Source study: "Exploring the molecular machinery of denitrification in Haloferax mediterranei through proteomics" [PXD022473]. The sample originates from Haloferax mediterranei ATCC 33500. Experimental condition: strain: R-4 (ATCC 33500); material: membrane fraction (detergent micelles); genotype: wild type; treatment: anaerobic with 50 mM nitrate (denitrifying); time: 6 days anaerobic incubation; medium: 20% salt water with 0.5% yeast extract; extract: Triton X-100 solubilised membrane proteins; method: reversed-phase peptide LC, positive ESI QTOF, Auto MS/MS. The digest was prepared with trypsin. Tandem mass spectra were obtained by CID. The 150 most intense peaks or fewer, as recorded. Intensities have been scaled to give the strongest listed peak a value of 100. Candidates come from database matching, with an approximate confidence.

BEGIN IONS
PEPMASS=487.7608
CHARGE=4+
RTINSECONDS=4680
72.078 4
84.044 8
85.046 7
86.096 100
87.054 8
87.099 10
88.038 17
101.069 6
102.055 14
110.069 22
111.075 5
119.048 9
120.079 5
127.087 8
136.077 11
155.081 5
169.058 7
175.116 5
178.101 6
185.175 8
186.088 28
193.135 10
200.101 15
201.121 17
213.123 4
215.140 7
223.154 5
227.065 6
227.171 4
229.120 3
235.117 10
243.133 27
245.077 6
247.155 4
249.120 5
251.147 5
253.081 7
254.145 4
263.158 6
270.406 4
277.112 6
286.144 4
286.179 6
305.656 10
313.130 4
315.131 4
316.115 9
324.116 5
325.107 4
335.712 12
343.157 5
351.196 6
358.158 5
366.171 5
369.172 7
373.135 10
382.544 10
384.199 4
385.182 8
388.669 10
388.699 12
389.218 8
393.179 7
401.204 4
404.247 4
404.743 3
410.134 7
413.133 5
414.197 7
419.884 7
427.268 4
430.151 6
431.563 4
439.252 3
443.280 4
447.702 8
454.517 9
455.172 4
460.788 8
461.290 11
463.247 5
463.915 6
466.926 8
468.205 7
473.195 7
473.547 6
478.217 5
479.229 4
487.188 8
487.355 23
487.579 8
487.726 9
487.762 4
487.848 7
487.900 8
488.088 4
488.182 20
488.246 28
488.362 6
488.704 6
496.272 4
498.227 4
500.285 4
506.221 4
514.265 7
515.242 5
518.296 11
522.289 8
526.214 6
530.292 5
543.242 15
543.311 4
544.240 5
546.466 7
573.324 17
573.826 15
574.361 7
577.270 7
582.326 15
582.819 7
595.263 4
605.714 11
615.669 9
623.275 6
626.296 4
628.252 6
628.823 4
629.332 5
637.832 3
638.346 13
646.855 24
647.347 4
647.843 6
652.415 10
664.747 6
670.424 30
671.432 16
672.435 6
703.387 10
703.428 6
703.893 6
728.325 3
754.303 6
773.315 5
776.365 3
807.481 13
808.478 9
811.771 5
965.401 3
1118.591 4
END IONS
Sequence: NAEDLLEQDIHPTAIIR
Probability correct: 0.99
Other possibilities: n/a
Modifications: none | Theoretical neutral mass: 1947.0062 Da | Intensity explained: 40% | Bond coverage: 11 of 16 | Measured neutral mass: 1947.014 Da | Stretches of unproven order: N1-A2, P12-I16
Fragment matches: 175.116 is y1+, 670.424 is y6+, 335.712 is y6++, 807.481 is y7+, 404.247 is y7++, 460.788 is y8++, 518.296 is y9++, 582.326 is y10++, 646.855 is y11++, 431.563 is y11+++, 703.387 is y12++, 186.088 is b2+, 315.131 is b3+, 430.151 is b4+, 543.242 is b5+, 652.415 is y6-H2O+, 573.324 is y10-H2O++, 637.832 is y11-H2O++, 638.346 is y11-NH3++, 169.058 is b2-NH3+, 413.133 is b4-NH3+, 526.214 is b5-NH3+, 87.054 is a1+, 515.242 is a5+, 316.115 is internal-AED, 358.158 is internal-EDL, 373.135 is internal-EQD, 84.044 is imm E-H2O, 86.096 is imm L/I, 88.038 is imm D, 102.055 is imm E, 110.069 is imm H, 87.099 is imm L/I iso1, 573.826 is y10-H2O++ iso1, 671.432 is y6+ iso1, 672.435 is y6+ iso2, 703.893 is y12++ iso1, 808.478 is y7+ iso1